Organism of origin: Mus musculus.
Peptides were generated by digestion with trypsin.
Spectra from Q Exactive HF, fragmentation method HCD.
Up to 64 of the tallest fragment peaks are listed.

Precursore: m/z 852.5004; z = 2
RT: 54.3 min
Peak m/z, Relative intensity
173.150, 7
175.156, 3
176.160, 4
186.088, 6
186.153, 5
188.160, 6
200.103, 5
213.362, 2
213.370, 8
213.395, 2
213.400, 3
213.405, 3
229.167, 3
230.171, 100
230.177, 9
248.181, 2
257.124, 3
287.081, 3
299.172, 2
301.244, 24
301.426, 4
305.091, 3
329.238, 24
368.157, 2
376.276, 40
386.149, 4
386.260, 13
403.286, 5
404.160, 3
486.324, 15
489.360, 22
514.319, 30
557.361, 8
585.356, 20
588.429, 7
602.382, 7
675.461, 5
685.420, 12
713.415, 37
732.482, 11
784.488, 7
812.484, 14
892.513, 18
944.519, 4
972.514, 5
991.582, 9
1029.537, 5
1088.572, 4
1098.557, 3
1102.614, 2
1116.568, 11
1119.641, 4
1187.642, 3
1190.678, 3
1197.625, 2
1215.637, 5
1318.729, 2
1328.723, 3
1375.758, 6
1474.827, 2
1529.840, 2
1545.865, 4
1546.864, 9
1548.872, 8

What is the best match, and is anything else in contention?
1. [TMT6plex]-VGQAQVC[Carbamidomethyl]GSVLK[TMT6plex] [very high]

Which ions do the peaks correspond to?
186.088 int GQ, 200.103 int QA, 230.171 whole tag, 257.124 int GQA, 287.081 int C[Carbamidomethyl]GS-H2O, 299.172 int AQV, 301.244 a1+, 305.091 int C[Carbamidomethyl]GS, 329.238 b1+, 376.276 y1+, 386.260 b2+, 404.160 int VC[Carbamidomethyl]GS, 486.324 a3+, 489.360 y2+, 514.319 b3+, 557.361 a4+, 585.356 b4+, 588.429 y3+, 675.461 y4+, 685.420 a5+, 713.415 b5+, 732.482 y5+, 784.488 a6+, 812.484 b6+, 892.513 y6+, 944.519 a7+, 972.514 b7+, 991.582 y7+, 1029.537 b8+, 1088.572 a9+, 1098.557 b9-H2O+, 1102.614 y8-NH3+, 1116.568 b9+, 1119.641 y8+, 1187.642 a10+, 1190.678 y9+, 1197.625 b10-H2O+, 1215.637 b10+, 1318.729 y10+, 1328.723 b11+, 1375.758 y11+